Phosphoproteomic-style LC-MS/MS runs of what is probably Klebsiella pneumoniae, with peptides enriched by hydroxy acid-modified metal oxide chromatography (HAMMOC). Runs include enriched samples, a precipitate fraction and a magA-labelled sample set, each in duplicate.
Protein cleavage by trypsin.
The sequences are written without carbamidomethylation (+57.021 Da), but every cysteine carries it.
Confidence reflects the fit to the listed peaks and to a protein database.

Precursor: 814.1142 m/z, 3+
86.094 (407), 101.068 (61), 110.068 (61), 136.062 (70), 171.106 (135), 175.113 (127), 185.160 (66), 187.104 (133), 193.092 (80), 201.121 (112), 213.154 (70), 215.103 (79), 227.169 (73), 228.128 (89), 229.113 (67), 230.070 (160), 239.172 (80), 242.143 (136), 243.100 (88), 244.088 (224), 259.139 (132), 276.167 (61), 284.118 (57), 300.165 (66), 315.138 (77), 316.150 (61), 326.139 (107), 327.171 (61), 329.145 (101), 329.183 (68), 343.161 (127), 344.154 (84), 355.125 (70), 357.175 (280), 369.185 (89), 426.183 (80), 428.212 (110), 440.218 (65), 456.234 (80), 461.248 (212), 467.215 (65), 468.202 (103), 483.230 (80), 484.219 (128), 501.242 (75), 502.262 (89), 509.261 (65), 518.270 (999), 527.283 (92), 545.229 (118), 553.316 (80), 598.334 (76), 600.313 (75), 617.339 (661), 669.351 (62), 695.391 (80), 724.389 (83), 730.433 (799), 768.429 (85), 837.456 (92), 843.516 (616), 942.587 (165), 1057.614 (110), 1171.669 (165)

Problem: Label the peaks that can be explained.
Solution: 175.113 -> y1; 276.167 -> y2; 461.248 -> y4; 518.270 -> y5; 617.339 -> y6; 730.433 -> y7; 843.516 -> y8; 942.587 -> y9; 1057.614 -> y10; 1171.669 -> y11; 171.106 -> b2; 527.283 -> b5; 598.334 -> b6; 768.429 -> b8; 259.139 -> y2-NH3; 501.242 -> y5-NH3; 600.313 -> y6-NH3; 300.165 -> y6-H2O^2; 509.261 -> b5-H2O; 837.456 -> b9-H2O; 201.121 -> internal LS; 215.103 -> internal DV; 316.150 -> internal SDI; 329.145 -> internal NDV; 329.183 -> internal AGLS; 343.161 -> internal DIN; 344.154 -> internal GGQT; 357.175 -> internal LQD; 428.212 -> internal ALQD; 86.094 -> Imm-L/I

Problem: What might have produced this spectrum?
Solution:
  VALQDAGLSVSDINDVILVGGQTR: 0.99

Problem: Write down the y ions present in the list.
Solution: y1, y2, y4, y5, y6, y7, y8, y9, y10 and y11.

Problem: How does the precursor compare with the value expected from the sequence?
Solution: The mass error is +9.8 ppm, as the calculated m/z is 814.1062.

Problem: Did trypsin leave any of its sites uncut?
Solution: Zero.

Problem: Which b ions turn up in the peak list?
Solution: b2, b5, b6 and b8.